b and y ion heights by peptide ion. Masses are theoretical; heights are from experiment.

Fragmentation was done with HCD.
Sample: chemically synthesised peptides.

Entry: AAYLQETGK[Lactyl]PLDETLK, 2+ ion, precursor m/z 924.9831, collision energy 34
143.081 4 b2
147.113 10 y1
260.197 5 y2
306.145 52 b3
361.245 10 y3
419.229 9 b4
490.287 17 y4
605.314 12 y5
676.330 4 b6
718.398 2 y6
795.388 2 b14(2+)
815.451 100 y7
1015.567 6 y8
1072.589 23 y9
1173.636 31 y10
1302.679 21 y11
1430.737 7 y12
1543.821 4 y13

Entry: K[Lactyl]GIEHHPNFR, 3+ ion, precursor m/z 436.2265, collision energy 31
175.119 10 y1
258.145 2 b2
267.145 5 y4(2+)
322.187 1 y2
335.675 4 y5(2+)
371.229 3 b3
387.698 2 b6(2+)
404.204 5 y6(2+)
436.225 100 b7(2+)
436.230 100 y3
468.725 2 y7(2+)
493.246 1 b8(2+)
500.271 2 b4
525.267 3 y8(2+)
533.283 23 y4
553.778 11 y9(2+)
637.330 6 b5
670.342 6 y5
774.389 1 b6
807.401 2 y6
936.443 1 y7
1049.528 1 y8

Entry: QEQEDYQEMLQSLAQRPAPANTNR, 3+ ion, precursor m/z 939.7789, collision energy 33
175.119 71 y1
258.108 38 b2
562.800 13 y10(2+)
598.318 14 y11(2+)
698.376 31 y13(2+)
762.406 36 y14(2+)
818.948 23 y15(2+)
840.432 100 y8
884.468 78 y16(2+)
948.989 61 y17(2+)
1013.018 78 y18(2+)
1094.550 80 y19(2+)
1152.063 53 y20(2+)
1216.585 57 y21(2+)
1280.614 31 y22(2+)

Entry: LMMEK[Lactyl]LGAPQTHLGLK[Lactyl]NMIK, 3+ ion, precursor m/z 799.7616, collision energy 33
147.113 39 y1
245.132 63 b2
260.197 16 y2
376.172 9 b3
391.237 8 y3
505.215 4 b4
505.280 11 y4
613.850 5 y10(2+)
705.396 10 y5
726.406 100 y12(2+)
761.924 15 y13(2+)
790.435 64 y14(2+)
846.977 48 y15(2+)
875.502 39 y7
947.035 22 y16(2+)
988.586 21 y8
1011.556 11 y17(2+)
1077.077 19 y18(2+)
1125.645 22 y9
1226.693 21 y10
1451.804 38 y12
1579.862 12 y14

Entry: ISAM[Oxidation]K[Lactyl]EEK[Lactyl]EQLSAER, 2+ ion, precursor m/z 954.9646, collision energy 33
175.119 32 y1
201.123 5 b2
272.160 12 b3
304.162 17 y2
375.199 21 y3
419.196 29 b4
462.231 57 y4
575.315 31 y5
619.312 5 b5
703.373 47 y6
819.388 10 y12(2+)
832.416 51 y7
1032.532 54 y8
1161.575 72 y9
1290.617 100 y10
1334.614 4 b10
1490.733 63 y11

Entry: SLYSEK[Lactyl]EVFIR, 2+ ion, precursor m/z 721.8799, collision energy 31
175.119 34 y1
201.123 63 b2
288.203 18 y2
364.187 15 b3
432.253 4 y6(2+)
435.271 37 y3
451.219 3 b4
496.774 6 y7(2+)
534.340 29 y4
540.290 8 y8(2+)
580.261 4 b5
621.822 9 y9(2+)
663.382 48 y5
678.364 1 y10(2+)
780.377 1 b6
863.499 47 y6
909.420 2 b7
992.541 39 y7
1008.488 1 b8
1079.573 100 y8
1155.557 1 b9
1242.636 58 y9

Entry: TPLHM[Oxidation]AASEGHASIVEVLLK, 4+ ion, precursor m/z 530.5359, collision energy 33
147.113 100 y1
187.144 10 y3(2+)
199.108 26 b2
260.197 65 y2
298.647 12 b5(2+)
334.165 14 b6(2+)
373.281 29 y3
449.251 17 b4
472.349 34 y4
554.840 14 y10(2+)
574.761 18 b11(2+)
596.286 14 b5
601.392 54 y5
603.317 19 y17(3+)
610.280 20 b12(2+)
641.012 14 y18(3+)
653.796 32 b13(2+)
673.363 34 y19(3+)
691.388 60 y13(2+)
700.460 39 y6
710.338 12 b14(2+)
726.906 23 y14(2+)
759.872 13 b15(2+)
762.425 17 y15(2+)
813.544 30 y7
824.393 35 b16(2+)
825.392 16 b8
835.943 18 y16(2+)
900.576 74 y8
971.614 52 y9

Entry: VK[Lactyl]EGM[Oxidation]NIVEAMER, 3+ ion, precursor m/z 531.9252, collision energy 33
175.119 83 y1
300.192 15 b2
304.162 8 y2
317.149 23 b5(2+)
374.171 10 b6(2+)
429.234 14 b3
435.202 11 y3
486.256 19 b4
506.239 39 y4
554.760 16 y9(2+)
633.291 24 b5
635.282 93 y5
734.350 100 y6
747.334 33 b6

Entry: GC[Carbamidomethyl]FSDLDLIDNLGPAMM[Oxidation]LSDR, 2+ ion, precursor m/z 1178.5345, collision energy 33
175.119 59 y1
290.146 10 y2
365.128 3 b3
377.178 28 y3
452.160 4 b4
490.262 22 y4
567.187 12 b5
637.297 16 y5
680.271 4 b6
768.338 12 y6
795.298 4 b7
839.375 4 y7
936.428 41 y8
993.449 100 y9
1106.533 21 y10
1220.576 27 y11
1335.603 53 y12
1448.687 30 y13
1561.771 16 y14
1676.798 12 y15

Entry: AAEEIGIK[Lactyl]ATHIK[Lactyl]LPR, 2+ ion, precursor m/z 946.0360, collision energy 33
143.081 19 b2
175.119 11 y1
272.124 27 b3
272.172 39 y2
385.256 17 y3
401.167 50 b4
504.303 2 y8(2+)
514.251 6 b5
571.272 21 b6
585.372 25 y4
604.362 16 y9(2+)
660.904 6 y10(2+)
684.356 5 b7
689.414 20 y11(2+)
698.456 17 y5
745.956 14 y12(2+)
810.478 4 y13(2+)
835.515 30 y6
874.999 2 y14(2+)
884.472 4 b8
910.517 4 y15(2+)
936.562 42 y7
955.509 2 b9
1007.600 71 y8
1193.616 6 b11
1207.716 85 y9
1306.700 6 b12
1320.800 18 y10
1377.821 100 y11
1490.905 15 y12
1506.816 6 b13
1619.900 8 b14
1619.948 8 y13

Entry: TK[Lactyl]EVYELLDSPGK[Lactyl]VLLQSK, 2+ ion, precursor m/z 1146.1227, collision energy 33
147.113 17 y1
234.145 14 y2
302.171 62 b2
362.203 13 y3
431.214 100 b3
475.287 24 y4
530.282 30 b4
588.372 28 y5
687.440 19 y6
822.388 9 b6
908.983 5 b15(2+)
935.472 5 b7
944.578 4 y8
1041.630 30 y9
1128.662 24 y10
1243.689 22 y11
1356.773 18 y12
1469.857 10 y13